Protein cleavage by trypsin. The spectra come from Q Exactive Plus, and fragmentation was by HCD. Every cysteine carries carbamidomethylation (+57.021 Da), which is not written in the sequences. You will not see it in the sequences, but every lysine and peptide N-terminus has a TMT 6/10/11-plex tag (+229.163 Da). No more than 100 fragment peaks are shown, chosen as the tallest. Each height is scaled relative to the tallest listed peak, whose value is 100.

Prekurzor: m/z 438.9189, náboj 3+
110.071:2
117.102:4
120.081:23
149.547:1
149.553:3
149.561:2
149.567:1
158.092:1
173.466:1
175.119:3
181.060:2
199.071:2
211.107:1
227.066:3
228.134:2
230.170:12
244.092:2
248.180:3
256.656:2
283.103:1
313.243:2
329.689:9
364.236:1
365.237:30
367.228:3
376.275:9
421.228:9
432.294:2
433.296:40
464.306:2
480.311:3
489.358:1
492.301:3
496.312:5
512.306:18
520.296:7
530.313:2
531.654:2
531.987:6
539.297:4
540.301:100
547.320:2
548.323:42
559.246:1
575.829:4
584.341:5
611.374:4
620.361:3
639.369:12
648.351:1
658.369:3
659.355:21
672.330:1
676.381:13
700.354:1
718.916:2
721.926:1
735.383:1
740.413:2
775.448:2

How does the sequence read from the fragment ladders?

The precursor at m/z 438.9189, charge 3+, has a neutral mass of 1313.735 Da.

y series (read from the C-terminus; start 19.018, water plus a proton):
y1 376.275: +357.257 = K(+229.16)
y2 433.296: +57.021 = G
y3 548.323: +115.027 = D
y4 676.381: +128.058 = Q
y5 775.448: +99.067 = V
From the final y ion to the full peptide (MH+): 539.29 = possibly F + Y, after taking off the terminal +229.16 (order not shown)

Start at 1.007 (a proton) and follow the b series from the N-terminus:
b2 540.301: +539.294 = possibly F + Y, after taking off the terminal +229.16 (order not shown)
b3 639.369: +99.068 = V

That gives [539.294 Da]VQDGK; these steps do not settle the rest.

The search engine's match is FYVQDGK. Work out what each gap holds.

539.294 = [+229.1629]-FY (calculated 539.295)
The peptide's calculated mass is 1313.739 Da.

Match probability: 99%
Peak assignments: immonium F (120.081), internal VQ (228.134), intact tag (230.170), internal QD (244.092), y4-H2O++ (329.689), y1+ (376.275), y2+ (433.296), a2+ (512.306), y3-H2O+ (530.313), b2+ (540.301), y3+ (548.323), a3+ (611.374), b3+ (639.369), y4-H2O+ (658.369), y4-NH3+ (659.355), y4+ (676.381), y5+ (775.448)